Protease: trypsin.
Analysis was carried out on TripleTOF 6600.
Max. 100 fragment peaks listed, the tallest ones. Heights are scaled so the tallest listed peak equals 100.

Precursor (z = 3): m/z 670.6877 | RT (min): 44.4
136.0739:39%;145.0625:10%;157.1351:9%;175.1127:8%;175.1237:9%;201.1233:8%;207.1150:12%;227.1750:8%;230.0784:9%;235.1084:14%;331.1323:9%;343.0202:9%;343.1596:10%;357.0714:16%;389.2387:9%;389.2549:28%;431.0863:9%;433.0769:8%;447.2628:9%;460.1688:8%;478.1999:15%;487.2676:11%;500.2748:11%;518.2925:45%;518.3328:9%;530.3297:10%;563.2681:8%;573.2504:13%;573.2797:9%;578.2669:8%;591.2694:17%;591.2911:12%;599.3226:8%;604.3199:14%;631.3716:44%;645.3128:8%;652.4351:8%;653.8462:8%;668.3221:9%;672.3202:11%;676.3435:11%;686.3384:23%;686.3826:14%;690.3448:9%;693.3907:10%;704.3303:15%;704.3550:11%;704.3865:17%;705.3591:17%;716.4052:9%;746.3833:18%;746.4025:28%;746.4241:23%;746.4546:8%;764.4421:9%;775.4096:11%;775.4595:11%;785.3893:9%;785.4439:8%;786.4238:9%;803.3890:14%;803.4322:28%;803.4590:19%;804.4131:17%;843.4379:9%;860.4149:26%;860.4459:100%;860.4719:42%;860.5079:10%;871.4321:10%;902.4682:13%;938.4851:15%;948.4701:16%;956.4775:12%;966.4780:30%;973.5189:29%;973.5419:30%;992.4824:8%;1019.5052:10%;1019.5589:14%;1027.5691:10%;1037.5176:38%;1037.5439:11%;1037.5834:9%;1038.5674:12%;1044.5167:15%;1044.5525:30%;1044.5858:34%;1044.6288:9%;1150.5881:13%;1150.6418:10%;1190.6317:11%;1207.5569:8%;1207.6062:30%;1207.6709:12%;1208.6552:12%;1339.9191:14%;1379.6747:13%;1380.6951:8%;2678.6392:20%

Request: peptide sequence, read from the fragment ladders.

Precursor m/z = 670.6877, charge = 3+, neutral mass = 2009.041 Da.

In the y series, reading runs from the C-terminus and begins at water plus a proton (19.018):
y1 175.1237: +156.1059 = R
y3 389.2549: +214.1312 = possibly L/I + T (order not shown)
y4 518.2925: +129.0376 = E
y5 631.3716: +113.0791 = L/I
y6 746.4025: +115.0309 = D
y7 860.4459: +114.0434 = N
y8 973.5419: +113.0960 = L/I
Between the last y ion and the whole peptide (MH+): 1036.51 = a gap (residues unknown)

b ions in order from the N-terminus, measured from a proton (1.007):
b2 145.0625: +144.0552 = possibly G + S (order not shown)
b 331.1323: +186.0698 = possibly W, or A + D, or E + G (order not shown)
b 478.1999: +147.0676 = F
b 591.2694: +113.0695 = L/I
b 704.3550: +113.0856 = L/I
b 803.4322: +99.0772 = V
b 966.4780: +163.0458 = Y
b 1037.5176: +71.0396 = A
b 1150.5881: +113.0705 = L/I
b 1379.6747: +229.0866 = possibly D + N, or Q + T (order not shown)

Reading, N- to C-terminus: [144.0552][186.0698]FLLVYALNDLE[214.1312]R (unresolved stretches are given as masses). L = Leu or Ile.

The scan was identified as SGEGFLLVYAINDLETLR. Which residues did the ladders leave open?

144.0552: SG, 144.053 by calculation
186.0698: EG, 186.064 by calculation
214.1312: TL, 214.132 by calculation
Whole peptide: calculated 2009.047 Da, measured 2009.041.

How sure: 99%
Fragment matches:
imm. Y: 136.0739
b2: 145.0625
y1: 175.1237
int YA-CO: 207.1150
int LL: 227.1750
int ND: 230.0784
int YA: 235.1084
b4: 331.1323
int IND: 343.1596
y3: 389.2549
int LVYA: 447.2628
b5-H2O: 460.1688
b5: 478.1999
y8++: 487.2676
y4-H2O: 500.2748
y4: 518.2925
b6-H2O: 573.2797
b6: 591.2694
y10++: 604.3199
y5: 631.3716
y11++: 653.8462
b7-H2O: 686.3384
b7: 704.3550
y6: 746.4025
b8-H2O: 785.4439
b8: 803.4322
y7-NH3: 843.4379
y7: 860.4459
y15-NH3++: 860.4719
a9: 938.4851
b9-H2O: 948.4701
y8-NH3: 956.4775
b9: 966.4780
y8: 973.5419
b10-H2O: 1019.5052
y9-NH3: 1027.5691
b10: 1037.5176
y9: 1044.5525
b11: 1150.5881
y10-NH3: 1190.6317
y10: 1207.6062
b13: 1379.6747
b13 isotope: 1380.6951